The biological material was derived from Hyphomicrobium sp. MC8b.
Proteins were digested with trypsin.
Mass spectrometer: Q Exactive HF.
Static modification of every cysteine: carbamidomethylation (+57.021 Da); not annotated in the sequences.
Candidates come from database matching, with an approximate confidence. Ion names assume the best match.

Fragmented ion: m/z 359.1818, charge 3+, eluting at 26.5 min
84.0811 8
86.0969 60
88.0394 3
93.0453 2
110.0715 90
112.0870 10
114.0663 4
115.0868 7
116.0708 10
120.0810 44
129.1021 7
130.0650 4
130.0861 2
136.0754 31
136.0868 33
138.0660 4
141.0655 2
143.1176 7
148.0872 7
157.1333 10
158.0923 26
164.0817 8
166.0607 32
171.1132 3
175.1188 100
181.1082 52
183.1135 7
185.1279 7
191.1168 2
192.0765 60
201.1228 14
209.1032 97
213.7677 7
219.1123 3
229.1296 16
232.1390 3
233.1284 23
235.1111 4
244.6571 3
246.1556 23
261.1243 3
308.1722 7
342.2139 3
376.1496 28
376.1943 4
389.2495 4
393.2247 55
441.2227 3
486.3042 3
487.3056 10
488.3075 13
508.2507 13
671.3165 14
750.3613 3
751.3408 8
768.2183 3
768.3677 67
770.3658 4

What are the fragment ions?
immonium D 88.04
immonium H 110.07
immonium R-NH3 112.09
immonium F 120.08
immonium Y 136.08
a2+ 143.12
y1-NH3+ 158.09
b2+ 171.11
y1+ 175.12
AH-CO internal 181.11
FA-CO internal 191.12
AH internal 209.10
FA internal 219.11
y2-NH3+ 229.13
PY-CO internal 233.13
y2+ 246.16
PY internal 261.12
b3+ 308.17
PYD internal 376.15
y3-NH3+ 376.19
y3+ 393.22
y4+ 508.25
y5+ 671.32
y6-H2O+ 750.36
y6-NH3+ 751.34
y6+ 768.37

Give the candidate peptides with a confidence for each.
VAHPYDFAR, secure

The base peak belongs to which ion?
The signal at m/z 175.1188 corresponds to y1+, namely the last residue (R), charge 1+.

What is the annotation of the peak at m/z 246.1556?
The ion y2+ gives the peak at m/z 246.1556; it corresponds to the last 2 residues (AR), charge 1+.

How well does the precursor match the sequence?
That is an error of -1.0 ppm, since the calculated m/z is 359.1822.

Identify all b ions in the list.
b2 and b3.